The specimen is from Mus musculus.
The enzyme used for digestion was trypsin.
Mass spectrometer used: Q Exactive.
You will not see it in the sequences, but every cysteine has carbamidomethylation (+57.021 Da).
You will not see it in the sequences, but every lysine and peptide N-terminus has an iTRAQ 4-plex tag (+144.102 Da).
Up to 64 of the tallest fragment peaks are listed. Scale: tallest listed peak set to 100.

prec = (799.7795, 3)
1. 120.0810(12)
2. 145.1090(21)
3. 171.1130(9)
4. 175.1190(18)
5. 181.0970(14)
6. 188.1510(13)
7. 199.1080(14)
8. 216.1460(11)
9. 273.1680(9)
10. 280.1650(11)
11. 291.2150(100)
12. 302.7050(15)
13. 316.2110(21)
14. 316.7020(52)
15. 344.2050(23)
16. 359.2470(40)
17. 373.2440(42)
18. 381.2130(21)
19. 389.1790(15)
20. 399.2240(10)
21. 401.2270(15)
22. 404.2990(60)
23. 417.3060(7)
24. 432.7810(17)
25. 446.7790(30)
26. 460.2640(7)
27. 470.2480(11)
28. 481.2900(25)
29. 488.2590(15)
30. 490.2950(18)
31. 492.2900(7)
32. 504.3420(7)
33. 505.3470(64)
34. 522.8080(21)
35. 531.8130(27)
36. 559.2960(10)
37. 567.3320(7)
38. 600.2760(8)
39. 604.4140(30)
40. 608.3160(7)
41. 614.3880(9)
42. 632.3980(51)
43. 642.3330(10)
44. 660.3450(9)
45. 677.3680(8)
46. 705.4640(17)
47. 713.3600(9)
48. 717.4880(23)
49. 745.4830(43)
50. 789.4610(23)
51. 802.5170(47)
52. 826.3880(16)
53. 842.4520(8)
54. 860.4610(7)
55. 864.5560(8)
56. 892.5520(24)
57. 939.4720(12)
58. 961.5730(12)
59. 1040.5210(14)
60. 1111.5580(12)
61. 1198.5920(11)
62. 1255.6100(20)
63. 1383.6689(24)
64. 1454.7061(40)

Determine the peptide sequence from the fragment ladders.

Neutral mass 2396.317 Da (precursor m/z 799.7795, 3+).

Reading from the C-terminal end, the y series starts at water plus a proton (19.018):
y1 291.2150: +272.1972 = K(+144.10)
y2 404.2990: +113.0840 = L/I
y3 505.3470: +101.0480 = T
y4 604.4140: +99.0670 = V
y5 705.4640: +101.0500 = T
y6 802.5170: +97.0530 = P
Step from the final y ion to the whole peptide (MH+): 1594.81 = a gap of unknown composition

For the b series, read from the N-terminus and start from a proton (1.007):
b1 417.3060: +416.2987 = K(+144.10) with the terminal +144.10
b2 504.3420: +87.0360 = S
b3 632.3980: +128.0560 = Q
b4 745.4830: +113.0850 = L/I
b5 892.5520: +147.0690 = F

Across the two ladders, b 892.5520 to the complement of y 802.5170: 703.26 = a gap of unknown composition

The steps fix KSQLF[703.26 Da]PTVTLK, where a mass stands for residues that they leave open. I and L are not distinguished.

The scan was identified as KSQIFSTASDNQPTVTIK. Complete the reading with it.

- STASDNQ: calculated 703.277, observed 703.26
The whole peptide comes to 2396.328 Da, against 2396.317 measured.

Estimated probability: 99%
Explained peaks: {"291.2150": "y1", "404.2990": "y2", "505.3470": "y3", "604.4140": "y4", "705.4640": "y5", "802.5170": "y6", "522.8080": "y8++", "417.3060": "b1", "504.3420": "b2", "632.3980": "b3", "316.7020": "b3++", "745.4830": "b4", "373.2440": "b4++", "892.5520": "b5", "446.7790": "b5++", "490.2950": "b6++", "677.3680": "b10++", "614.3880": "b3-H2O", "961.5730": "b6-H2O", "481.2900": "b6-H2O++", "531.8130": "b7-H2O++", "567.3320": "b8-H2O++", "717.4880": "a4", "864.5560": "a5", "171.1130": "internal PT-CO", "181.0970": "internal PT-H2O", "199.1080": "internal PT", "399.2240": "internal PTVT", "120.0810": "immonium F", "145.1090": "cleaved tag"}